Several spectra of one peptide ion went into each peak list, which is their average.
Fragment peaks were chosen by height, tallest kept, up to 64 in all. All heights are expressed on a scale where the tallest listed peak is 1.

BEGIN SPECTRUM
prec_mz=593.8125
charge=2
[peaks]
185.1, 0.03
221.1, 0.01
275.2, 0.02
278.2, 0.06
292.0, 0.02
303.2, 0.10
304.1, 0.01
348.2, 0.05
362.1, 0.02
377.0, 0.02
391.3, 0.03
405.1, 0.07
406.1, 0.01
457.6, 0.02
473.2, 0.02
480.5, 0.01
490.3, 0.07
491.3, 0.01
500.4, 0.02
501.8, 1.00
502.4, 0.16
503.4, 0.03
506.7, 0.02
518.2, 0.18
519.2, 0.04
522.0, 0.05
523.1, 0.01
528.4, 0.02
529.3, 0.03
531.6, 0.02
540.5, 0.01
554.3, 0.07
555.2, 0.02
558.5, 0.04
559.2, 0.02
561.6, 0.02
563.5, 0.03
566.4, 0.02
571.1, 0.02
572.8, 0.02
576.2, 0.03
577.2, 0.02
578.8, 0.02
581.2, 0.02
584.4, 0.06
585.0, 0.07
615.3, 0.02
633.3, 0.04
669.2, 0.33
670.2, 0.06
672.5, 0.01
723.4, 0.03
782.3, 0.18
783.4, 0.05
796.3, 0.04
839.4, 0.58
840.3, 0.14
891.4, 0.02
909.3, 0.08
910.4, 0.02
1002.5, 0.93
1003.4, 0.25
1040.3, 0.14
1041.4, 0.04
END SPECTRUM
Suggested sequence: ALYGIDYLMK
Confidence: 99%
Next best: none in contention
Mods: none; Molecular formula: C56H87N11O15S; Monoisotopic mass: 1185.6104 Da; Bonds covered: 8 of 9; Protein: Formate acetyltransferase 1 (pflB, P09373); Protein positions: 186-195
Labelled peaks:
501.8,y(8)^2+
1002.5,y(8)
839.4,y(7)
669.2,y(5)
1003.4,y(8) M+1
782.3,y(6)
518.2,b(5)
840.3,y(7) M+1
1040.3,b(9)
909.3,b(8)
554.3,y(4)
405.1,b(4)
490.3,a(5)
278.2,y(2)
670.2,y(5) M+1
348.2,b(3)
783.4,y(6) M+1
633.3,b(6)
1041.4,b(9) M+1
519.2,b(5) M+1
796.3,b(7)
185.1,b(2)
391.3,y(3)
910.4,b(8) M+1
615.3,b(6)-H2O
555.2,y(4) M+1
406.1,b(4) M+1

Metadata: The material is from Escherichia coli. Fragmented using CID. Expect fragment mass errors of up to 0.5 m/z.